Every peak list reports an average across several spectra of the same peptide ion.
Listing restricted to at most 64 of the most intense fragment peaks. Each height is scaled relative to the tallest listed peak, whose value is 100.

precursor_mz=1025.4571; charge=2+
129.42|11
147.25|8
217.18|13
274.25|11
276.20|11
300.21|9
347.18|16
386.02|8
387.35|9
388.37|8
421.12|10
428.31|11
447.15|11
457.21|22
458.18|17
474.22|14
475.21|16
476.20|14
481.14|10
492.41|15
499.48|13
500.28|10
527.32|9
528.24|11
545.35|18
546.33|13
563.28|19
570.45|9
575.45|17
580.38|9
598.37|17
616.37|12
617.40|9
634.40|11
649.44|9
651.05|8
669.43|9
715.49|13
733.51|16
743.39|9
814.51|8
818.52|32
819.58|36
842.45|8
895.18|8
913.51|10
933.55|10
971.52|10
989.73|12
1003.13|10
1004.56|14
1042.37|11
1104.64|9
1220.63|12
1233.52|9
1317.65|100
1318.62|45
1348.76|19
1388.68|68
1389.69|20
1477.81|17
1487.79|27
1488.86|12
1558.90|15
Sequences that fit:
1. SEGM[Oxidation]AAVAPSEADGWVEAEK (0.99)
Mods: oxidation on M4
Formula: C86H132N22O34S
Calculated monoisotopic mass: 2048.8997 Da
Bonds covered: 15 of 19
Peak annotations: 147.25 y(1)+, 276.20 y(2)+, 347.18 y(3)+, 575.45 y(5)+, 818.52 y(7)+, 933.55 y(8)+, 1004.56 y(9)+, 1220.63 y(11)+, 1317.65 y(12)+, 1388.68 y(13)+, 1487.79 y(14)+, 1558.90 y(15)+, 217.18 b(2)+, 274.25 b(3)+, 421.12 b(4)+, 492.41 b(5)+, 563.28 b(6)+, 733.51 b(8)+, 743.39 y(6)-H2O+, 474.22 b(5)-H2O+, 545.35 b(6)-H2O+, 634.40 a(7)+, 1318.62 y(12)+ 13C, 1389.69 y(13)+ 13C, 1488.86 y(14)+ 13C

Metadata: Material from Zea mays was analysed. Fragmentation was carried out by HCD. Fragment masses are of low resolution, good to about 0.5 m/z.